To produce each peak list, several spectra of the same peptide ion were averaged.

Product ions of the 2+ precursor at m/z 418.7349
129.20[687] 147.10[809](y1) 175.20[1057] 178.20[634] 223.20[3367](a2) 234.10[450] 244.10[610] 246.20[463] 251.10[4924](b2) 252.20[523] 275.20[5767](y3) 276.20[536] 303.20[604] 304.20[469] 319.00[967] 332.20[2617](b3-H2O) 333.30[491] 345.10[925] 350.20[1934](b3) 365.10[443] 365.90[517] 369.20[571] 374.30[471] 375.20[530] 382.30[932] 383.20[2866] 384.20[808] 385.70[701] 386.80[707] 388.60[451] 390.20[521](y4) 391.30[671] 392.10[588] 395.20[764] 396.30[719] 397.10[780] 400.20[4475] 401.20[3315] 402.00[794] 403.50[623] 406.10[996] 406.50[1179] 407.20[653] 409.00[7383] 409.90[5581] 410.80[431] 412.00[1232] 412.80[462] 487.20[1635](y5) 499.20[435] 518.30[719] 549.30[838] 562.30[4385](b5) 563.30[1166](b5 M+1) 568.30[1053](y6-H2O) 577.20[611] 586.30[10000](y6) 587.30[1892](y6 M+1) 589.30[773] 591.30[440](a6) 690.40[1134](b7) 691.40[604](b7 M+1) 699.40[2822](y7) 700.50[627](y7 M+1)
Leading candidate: HIVPDGAK
Confidence: very strong, 99%
Not ruled out: n/a
Modified residues: none
Elemental formula: C37H61N11O11
Intensity explained: 47%
Taxon: Schizosaccharomyces pombe

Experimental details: Species of origin: Schizosaccharomyces pombe. These are CID spectra. Fragments were measured at unit resolution, so match them within 0.5 m/z.